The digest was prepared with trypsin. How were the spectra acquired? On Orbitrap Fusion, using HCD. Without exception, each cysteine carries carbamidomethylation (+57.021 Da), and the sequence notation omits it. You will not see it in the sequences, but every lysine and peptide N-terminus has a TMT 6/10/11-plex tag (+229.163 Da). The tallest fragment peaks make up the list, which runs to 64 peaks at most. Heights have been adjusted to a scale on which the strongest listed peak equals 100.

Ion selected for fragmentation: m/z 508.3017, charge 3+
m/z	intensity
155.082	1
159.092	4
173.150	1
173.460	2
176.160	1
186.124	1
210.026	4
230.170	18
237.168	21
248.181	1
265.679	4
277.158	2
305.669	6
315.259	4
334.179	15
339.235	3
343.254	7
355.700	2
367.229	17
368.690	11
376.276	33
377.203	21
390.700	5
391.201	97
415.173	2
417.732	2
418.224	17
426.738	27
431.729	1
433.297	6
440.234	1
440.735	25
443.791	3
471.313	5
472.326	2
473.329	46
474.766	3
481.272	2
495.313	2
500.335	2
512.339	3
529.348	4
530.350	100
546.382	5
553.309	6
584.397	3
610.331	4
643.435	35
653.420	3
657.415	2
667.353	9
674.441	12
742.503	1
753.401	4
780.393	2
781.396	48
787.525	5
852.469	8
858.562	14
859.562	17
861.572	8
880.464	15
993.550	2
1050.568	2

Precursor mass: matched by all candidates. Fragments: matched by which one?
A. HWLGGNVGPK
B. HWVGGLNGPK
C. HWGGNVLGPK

Option C, HWGGNVLGPK.

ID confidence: 99%
Matched peaks: 530.35 (y3); 391.20 (b5^2); 781.40 (b5); 473.33 (y2); 643.44 (y4); 376.28 (y1); 440.74 (b6^2); 237.17 (y2^2); 230.17 (whole tag); 367.23 (b1); 880.46 (b6); 334.18 (b4^2); 667.35 (b4); 852.47 (a6); 553.31 (b2); 305.67 (b3^2); 610.33 (b3); 159.09 (Imm-W); 265.68 (y3^2); 753.40 (a5); 512.34 (y3-18); 339.24 (a1); 993.55 (b7); 1050.57 (b8); 277.16 (b2^2); 415.17 (int. WGGN); 155.08 (int. GP); 431.73 (b6-18^2); 742.50 (y5)